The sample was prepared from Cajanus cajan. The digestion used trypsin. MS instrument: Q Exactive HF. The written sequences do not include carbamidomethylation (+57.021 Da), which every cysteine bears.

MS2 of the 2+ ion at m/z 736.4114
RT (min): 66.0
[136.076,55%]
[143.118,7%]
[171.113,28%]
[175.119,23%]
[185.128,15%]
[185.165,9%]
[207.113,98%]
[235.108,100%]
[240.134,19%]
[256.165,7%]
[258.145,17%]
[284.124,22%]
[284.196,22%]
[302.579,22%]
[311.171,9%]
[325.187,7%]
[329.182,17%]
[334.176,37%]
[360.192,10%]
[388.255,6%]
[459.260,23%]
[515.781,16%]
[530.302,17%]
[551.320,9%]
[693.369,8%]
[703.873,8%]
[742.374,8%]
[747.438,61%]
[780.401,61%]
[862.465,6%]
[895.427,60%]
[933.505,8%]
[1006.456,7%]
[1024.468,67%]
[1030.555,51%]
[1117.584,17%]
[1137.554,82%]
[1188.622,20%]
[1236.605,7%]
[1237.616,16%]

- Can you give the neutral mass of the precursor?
  A neutral mass of 1470.808 Da follows from (m/z − 1.00728) × 2.

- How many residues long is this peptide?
  Residue count: 15.

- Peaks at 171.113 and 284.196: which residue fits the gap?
  The two peaks differ by 113.083; this matches leucine or isoleucine (L/I), residue mass 113.084.

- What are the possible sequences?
  1. VAIASPADPVYVAAK - very strong, 99%

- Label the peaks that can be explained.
  136.08 imm. Y, 143.12 a2, 171.11 b2, 256.17 internal AIA, 284.12 internal PAD, 284.20 b3, 360.19 internal PVY, 388.26 y4, 459.26 internal PVYV, 515.78 y10 2+, 551.32 y5, 747.44 y7, 862.47 y8, 933.51 y9, 1030.56 y10, 1117.58 y11, 1188.62 y12
Likely also present: AYVLEDSYNQLR/2 at m/z 735.86, with 175.12 y1, 235.11 b2, 334.18 b3, 530.30 y4, 693.37 y5, 780.40 y6, 895.43 y7, 1024.47 y8, 1137.55 y9